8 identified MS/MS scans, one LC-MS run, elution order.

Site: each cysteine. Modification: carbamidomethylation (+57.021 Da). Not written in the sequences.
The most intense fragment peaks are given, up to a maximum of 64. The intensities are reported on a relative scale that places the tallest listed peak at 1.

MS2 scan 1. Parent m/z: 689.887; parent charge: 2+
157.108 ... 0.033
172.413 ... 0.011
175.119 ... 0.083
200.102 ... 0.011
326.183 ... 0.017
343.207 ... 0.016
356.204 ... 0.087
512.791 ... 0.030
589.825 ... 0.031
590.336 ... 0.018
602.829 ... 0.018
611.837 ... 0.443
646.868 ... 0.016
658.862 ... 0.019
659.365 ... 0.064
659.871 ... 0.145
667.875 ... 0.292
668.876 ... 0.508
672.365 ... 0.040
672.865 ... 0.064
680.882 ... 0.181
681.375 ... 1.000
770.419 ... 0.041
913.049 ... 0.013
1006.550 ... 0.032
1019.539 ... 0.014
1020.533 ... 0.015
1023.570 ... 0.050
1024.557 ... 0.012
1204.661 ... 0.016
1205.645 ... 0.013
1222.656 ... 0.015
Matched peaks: 175.119 [y1 +R]; 343.207 [y3 +PA]; 770.419 [y8]; 1023.570 [y10 +PR]; 590.336 [y11++ +R]; 200.102 [b2 +AQ]; 356.204 [b3 +R]; 1204.661 [b12]; 602.829 [b12++]; 157.108 [y1-H2O]; 326.183 [y3-NH3]; 1006.550 [y10-NH3]; 1019.539 [b10-NH3]; 680.882 [p-H2O++]; 681.375 [p-NH3++]; 1020.533 [b10-NH3 isotope]
Possible sequences:
#1 AQRPRPTTGAPAR (prob. 90%)
Backbone bonds with an ion: 5 of 12 | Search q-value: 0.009 | Species: Frankia alni

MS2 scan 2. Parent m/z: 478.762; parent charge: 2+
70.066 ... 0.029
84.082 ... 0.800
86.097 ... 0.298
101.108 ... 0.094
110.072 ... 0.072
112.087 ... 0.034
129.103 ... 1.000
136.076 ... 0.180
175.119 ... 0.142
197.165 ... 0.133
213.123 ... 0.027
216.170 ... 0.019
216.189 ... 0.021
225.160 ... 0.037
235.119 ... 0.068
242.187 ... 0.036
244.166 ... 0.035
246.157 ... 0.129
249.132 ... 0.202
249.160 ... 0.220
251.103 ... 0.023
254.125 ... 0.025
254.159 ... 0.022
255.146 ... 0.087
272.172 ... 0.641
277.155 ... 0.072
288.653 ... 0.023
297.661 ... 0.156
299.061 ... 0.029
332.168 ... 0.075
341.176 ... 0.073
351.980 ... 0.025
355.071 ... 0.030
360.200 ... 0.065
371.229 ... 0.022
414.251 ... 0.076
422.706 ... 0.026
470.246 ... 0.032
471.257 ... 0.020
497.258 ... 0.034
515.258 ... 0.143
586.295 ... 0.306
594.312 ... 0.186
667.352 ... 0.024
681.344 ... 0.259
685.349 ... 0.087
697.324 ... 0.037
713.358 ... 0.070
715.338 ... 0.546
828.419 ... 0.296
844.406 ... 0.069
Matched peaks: 175.119 [y1 +R]; 272.172 [y2 +P]; 515.258 [y5 +GGE]; 586.295 [y6 +A]; 715.338 [y7 +E]; 828.419 [y8 +L]; 242.187 [b2 +KL]; 371.229 [b3 +E]; 685.349 [b7]; 255.146 [y2-NH3]; 697.324 [y7-H2O]; 225.160 [b2-NH3]; 213.123 [b4-NH3++]; 101.108 [a1]; 470.246 [p-NH3++]; 70.066 [imm P]; 84.082 [imm K-NH3]; 86.097 [imm L/I]; 112.087 [imm R-NH3]
Possible sequences:
#1 KLEAGGEPR (prob. 99%)
Backbone bonds with an ion: 6 of 8 | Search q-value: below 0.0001 | Species: Frankia alni
Probably co-isolated: IYSPHGQR, charge 2, m/z 479.25; its peaks: 277.155 [b2]; 360.200 [y3]; 497.258 [y4]; 594.312 [y5]; 681.344 [y6]; 844.406 [y7]

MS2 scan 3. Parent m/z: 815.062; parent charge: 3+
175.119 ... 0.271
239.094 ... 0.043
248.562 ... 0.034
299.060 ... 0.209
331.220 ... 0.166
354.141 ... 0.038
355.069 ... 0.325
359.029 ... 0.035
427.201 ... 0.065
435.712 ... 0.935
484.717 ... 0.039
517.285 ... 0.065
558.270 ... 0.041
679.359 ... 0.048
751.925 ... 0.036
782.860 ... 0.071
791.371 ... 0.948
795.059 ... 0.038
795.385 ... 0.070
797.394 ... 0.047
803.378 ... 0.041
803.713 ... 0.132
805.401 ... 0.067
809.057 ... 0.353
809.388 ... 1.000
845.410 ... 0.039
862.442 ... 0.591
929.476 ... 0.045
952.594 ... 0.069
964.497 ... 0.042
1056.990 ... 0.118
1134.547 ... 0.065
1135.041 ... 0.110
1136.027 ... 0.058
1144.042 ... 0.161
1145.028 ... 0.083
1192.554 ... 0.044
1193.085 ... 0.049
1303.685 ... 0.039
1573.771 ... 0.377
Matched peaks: 175.119 [y1 +R]; 331.220 [y2 +R]; 517.285 [y4 +GE]; 435.712 [y7++ +SHE]; 791.371 [y15++]; 1144.042 [y22++]; 862.442 [b8]; 1134.547 [b12]; 1573.771 [b16]; 1056.990 [b21++]; 1135.041 [b22++ +R]; 427.201 [y7-NH3++]; 484.717 [y8-NH3++]; 782.860 [y15-NH3++]; 845.410 [b8-NH3]; 809.057 [p-H2O+++]; 809.388 [p-NH3+++]; 354.141 [SHE internal]
Possible sequences:
#1 RAATAYLDAGSGPVQDSHEGERR (prob. 90%)
Backbone bonds with an ion: 7 of 22 | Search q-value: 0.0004 | Species: Frankia alni

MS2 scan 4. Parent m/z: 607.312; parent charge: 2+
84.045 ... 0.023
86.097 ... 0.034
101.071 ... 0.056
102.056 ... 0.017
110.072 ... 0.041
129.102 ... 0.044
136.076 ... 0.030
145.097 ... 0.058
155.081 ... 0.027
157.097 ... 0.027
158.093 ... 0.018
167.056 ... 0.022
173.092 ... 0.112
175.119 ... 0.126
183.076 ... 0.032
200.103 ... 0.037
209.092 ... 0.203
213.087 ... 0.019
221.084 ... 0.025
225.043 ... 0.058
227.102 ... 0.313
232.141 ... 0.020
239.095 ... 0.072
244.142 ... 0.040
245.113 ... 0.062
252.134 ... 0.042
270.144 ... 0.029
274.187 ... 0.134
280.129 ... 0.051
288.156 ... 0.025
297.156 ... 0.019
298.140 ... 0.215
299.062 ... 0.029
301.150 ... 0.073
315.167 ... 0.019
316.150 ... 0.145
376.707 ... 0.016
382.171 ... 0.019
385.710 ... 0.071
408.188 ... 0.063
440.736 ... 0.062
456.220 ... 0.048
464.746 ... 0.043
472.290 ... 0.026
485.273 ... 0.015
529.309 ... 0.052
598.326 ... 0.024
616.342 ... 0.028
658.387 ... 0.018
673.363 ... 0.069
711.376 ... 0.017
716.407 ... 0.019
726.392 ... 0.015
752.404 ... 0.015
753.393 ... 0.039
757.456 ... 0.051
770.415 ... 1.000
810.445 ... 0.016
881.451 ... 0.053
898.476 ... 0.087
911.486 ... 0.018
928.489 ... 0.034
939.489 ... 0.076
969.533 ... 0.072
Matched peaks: 175.119 [y1 +R]; 274.187 [y2 +V]; 716.407 [y7]; 928.489 [y9 +PD]; 464.746 [y9++]; 157.097 [b2 +VG]; 158.093 [y1-NH3]; 129.102 [a2]; 84.045 [imm E-H2O]; 102.056 [imm E]
Possible sequences:
#1 VGEPDANVSAVR (prob. 90%)
Backbone bonds with an ion: 5 of 11 | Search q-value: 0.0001 | Species: Frankia alni
Probably co-isolated: SRPDVGVVEVR, charge 2, m/z 606.84; its peaks: 244.142 [b2]; 456.220 [b4]; 658.387 [y6]; 711.376 [b7]; 757.456 [y7]; 810.445 [b8]; 939.489 [b9]; 969.533 [y9]

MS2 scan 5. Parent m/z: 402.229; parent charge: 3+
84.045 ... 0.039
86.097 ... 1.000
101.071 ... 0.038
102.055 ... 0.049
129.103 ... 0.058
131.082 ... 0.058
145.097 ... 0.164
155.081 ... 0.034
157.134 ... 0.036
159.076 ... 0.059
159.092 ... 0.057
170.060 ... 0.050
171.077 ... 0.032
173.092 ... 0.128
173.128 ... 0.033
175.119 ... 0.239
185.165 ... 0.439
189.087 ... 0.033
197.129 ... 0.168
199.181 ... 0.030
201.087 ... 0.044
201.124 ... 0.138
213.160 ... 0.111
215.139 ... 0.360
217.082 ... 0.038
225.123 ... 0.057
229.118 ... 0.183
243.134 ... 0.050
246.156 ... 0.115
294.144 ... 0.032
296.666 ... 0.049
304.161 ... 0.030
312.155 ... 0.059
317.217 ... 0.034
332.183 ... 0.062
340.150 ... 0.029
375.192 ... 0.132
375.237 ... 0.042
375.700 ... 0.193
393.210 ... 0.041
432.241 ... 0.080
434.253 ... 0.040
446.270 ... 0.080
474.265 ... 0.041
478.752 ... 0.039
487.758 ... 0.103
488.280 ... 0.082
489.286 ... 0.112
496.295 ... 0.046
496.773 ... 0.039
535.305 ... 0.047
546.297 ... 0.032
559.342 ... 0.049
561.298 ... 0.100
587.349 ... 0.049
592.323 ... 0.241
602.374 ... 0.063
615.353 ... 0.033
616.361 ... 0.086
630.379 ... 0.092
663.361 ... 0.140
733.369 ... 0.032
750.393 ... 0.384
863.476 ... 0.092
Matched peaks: 175.119 [y1 +R]; 434.253 [y3 +MK]; 535.305 [y4 +T]; 592.323 [y5 +G]; 296.666 [y5++]; 663.361 [y6 +A]; 332.183 [y6++]; 750.393 [y7 +S]; 375.700 [y7++]; 863.476 [y8 +L]; 432.241 [y8++]; 546.297 [y10++ +VE]; 213.160 [b2 +IV]; 733.369 [y7-NH3]; 487.758 [y9-H2O++]; 185.165 [a2]; 131.082 [SA-CO internal]; 159.076 [SA internal]; 173.128 [LS-CO internal]; 201.124 [LS internal]; 215.139 [EL-CO internal]; 225.123 [EL-H2O internal]; 229.118 [VE internal]; 243.134 [EL internal]; 84.045 [imm E-H2O]; 86.097 [imm L/I]; 102.055 [imm E]
Possible sequences:
#1 IVELSAGTMKR (prob. 99%)
Backbone bonds with an ion: 9 of 10 | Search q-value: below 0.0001 | Species: Frankia alni

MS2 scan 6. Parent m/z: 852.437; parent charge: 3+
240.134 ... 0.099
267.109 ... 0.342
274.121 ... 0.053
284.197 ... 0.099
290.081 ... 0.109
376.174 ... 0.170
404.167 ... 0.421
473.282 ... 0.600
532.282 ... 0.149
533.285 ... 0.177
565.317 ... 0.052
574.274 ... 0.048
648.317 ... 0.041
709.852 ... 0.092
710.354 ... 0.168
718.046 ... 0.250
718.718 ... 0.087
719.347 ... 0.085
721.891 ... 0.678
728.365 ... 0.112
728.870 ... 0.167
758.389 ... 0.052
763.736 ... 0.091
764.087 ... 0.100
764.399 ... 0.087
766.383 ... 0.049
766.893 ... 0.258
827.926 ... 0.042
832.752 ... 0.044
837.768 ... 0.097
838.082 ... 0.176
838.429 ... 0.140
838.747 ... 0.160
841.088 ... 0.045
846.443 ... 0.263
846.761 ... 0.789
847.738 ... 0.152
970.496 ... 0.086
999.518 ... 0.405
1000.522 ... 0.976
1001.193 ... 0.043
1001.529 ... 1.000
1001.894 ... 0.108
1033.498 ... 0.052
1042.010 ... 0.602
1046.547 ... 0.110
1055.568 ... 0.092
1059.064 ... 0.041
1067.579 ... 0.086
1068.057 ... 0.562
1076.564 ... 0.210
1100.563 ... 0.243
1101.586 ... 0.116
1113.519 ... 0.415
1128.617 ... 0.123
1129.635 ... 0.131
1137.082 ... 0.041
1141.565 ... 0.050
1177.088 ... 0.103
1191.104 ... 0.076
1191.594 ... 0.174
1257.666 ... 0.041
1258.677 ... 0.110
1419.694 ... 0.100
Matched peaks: 473.282 [y4]; 1100.563 [y11]; 721.891 [y14++ +SVR]; 827.926 [y16++ +PD]; 1076.564 [y20++]; 718.046 [y20+++]; 763.736 [y21+++ +H]; 267.109 [b2 +[Acetyl]-SH]; 404.167 [b3 +H]; 1113.519 [b9]; 728.365 [b12++ +SVR]; 1042.010 [b19++]; 1141.565 [b21++ +QA]; 1191.104 [b22++ +V]; 970.496 [y18-H2O++]; 1068.057 [y20-NH3++]; 1033.498 [b19-NH3++]; 376.174 [a3]; 846.761 [p-NH3+++]; 728.870 [b12++ isotope]
Possible sequences:
#1 [Acetyl]-SHHPPFRPDSVRPGGTVTDQAVR (prob. 90%)
Backbone bonds with an ion: 8 of 22 | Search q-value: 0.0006 | Species: Frankia alni

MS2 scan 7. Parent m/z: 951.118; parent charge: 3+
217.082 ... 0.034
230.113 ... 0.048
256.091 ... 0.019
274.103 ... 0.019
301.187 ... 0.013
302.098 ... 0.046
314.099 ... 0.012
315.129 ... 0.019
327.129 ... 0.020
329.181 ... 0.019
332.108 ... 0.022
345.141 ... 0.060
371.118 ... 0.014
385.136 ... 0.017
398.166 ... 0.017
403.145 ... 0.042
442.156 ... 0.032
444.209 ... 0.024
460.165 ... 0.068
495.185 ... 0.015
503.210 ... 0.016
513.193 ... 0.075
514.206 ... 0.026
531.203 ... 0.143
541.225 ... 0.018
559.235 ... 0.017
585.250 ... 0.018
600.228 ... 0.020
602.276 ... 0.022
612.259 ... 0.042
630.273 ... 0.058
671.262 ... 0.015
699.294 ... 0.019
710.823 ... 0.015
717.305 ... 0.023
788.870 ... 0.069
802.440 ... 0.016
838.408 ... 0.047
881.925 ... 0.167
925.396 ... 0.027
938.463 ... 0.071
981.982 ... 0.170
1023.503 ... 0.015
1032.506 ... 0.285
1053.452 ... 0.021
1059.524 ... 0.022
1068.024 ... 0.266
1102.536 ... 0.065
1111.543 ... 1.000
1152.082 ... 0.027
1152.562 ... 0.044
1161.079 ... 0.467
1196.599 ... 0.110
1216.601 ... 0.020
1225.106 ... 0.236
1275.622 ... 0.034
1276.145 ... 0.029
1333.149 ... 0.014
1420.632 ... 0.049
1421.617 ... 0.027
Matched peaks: 925.396 [y10]; 1053.452 [y11 +Q]; 1420.632 [y15]; 710.823 [y15++]; 788.870 [y16++ +R]; 838.408 [y17++ +V]; 881.925 [y18++ +S]; 938.463 [y19++ +I]; 981.982 [y20++ +S]; 1032.506 [y21++ +T]; 1068.024 [y22++ +A]; 1111.543 [y23++ +S]; 1161.079 [y24++ +V]; 1196.599 [y25++ +A]; 1225.106 [y26++ +G]; 1333.149 [y28++ +DT]; 302.098 [b3 +ADD]; 403.145 [b4 +T]; 460.165 [b5 +G]; 531.203 [b6 +A]; 630.273 [b7 +V]; 717.305 [b8 +S]; 1275.622 [b14]; 1023.503 [y21-H2O++]; 1059.524 [y22-NH3++]; 1102.536 [y23-H2O++]; 1152.082 [y24-H2O++]; 1152.562 [y24-NH3++]; 1216.601 [y26-NH3++]; 385.136 [b4-H2O]; 442.156 [b5-H2O]; 513.193 [b6-H2O]; 612.259 [b7-H2O]; 699.294 [b8-H2O]; 274.103 [a3]; 503.210 [a6]; 602.276 [a7]; 217.082 [DT internal]; 230.113 [TGA internal]; 314.099 [DDT-H2O internal]; 329.181 [TGAV internal]; 332.108 [DDT internal]; 345.141 [DTGA internal]
Possible sequences:
#1 ADDTGAVSATSISVRPAAQQGGCTGGFGGR (prob. 99%)
Backbone bonds with an ion: 16 of 29 | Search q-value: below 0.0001 | Species: Frankia alni

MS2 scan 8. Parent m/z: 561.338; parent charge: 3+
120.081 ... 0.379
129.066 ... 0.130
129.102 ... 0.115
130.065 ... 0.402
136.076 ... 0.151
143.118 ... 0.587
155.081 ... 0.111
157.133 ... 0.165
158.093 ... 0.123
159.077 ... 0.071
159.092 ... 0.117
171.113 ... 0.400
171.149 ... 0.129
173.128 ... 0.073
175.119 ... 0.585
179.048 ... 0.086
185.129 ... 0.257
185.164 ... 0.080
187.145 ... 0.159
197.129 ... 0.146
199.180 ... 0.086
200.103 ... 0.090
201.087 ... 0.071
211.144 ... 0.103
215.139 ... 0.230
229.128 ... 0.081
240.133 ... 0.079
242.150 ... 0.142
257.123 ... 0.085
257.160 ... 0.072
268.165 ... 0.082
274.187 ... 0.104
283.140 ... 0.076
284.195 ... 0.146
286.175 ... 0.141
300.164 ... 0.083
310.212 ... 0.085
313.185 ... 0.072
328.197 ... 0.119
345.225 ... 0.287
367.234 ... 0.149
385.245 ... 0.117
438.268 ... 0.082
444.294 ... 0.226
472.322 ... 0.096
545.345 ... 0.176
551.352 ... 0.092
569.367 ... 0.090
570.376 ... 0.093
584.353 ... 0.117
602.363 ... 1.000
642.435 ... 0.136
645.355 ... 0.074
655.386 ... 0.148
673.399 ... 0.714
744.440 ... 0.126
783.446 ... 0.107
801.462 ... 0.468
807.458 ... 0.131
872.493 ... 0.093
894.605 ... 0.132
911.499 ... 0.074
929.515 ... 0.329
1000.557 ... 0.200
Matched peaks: 175.119 [y1 +R]; 274.187 [y2 +V]; 345.225 [y3 +A]; 444.294 [y4 +V]; 545.345 [y5 +T]; 602.363 [y6 +G]; 673.399 [y7 +A]; 744.440 [y8 +A]; 801.462 [y9 +G]; 872.493 [y10 +A]; 929.515 [y11 +G]; 1000.557 [y12 +A]; 171.113 [b2 +GL]; 284.195 [b3 +L]; 385.245 [b4 +T]; 569.367 [b6 +LA]; 158.093 [y1-NH3]; 257.160 [y2-NH3]; 328.197 [y3-NH3]; 584.353 [y6-H2O]; 655.386 [y7-H2O]; 783.446 [y9-H2O]; 911.499 [y11-H2O]; 367.234 [b4-H2O]; 551.352 [b6-H2O]; 143.118 [a2]; 129.066 [AG internal]; 157.133 [LA-CO internal]; 159.077 [GT internal]; 185.129 [LA internal]; 187.145 [LT-CO internal]; 197.129 [LT-H2O internal]; 200.103 [AGA internal]; 215.139 [LT internal]; 242.150 [LAG internal]; 257.123 [AGAG internal]; 268.165 [TLA-H2O internal]; 286.175 [TLA internal]; 313.185 [ALAG internal]
Possible sequences:
#1 GLLTLALAGAGAAGTVAVR (prob. 99%)
Backbone bonds with an ion: 16 of 18 | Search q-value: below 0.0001 | Species: Frankia alni

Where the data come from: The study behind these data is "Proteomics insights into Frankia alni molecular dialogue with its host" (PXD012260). The biological source of the sample is Frankia alni ACN14a. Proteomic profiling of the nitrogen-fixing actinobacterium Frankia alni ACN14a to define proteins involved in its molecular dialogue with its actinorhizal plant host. Proteins briefly run into SDS-PAGE, excised as a single band, trypsin-digested; peptides analysed by nanoLC-MS/MS on a Q Exactive HF. Experimental condition: strain: ACN14a. Protein digestion was performed with trypsin.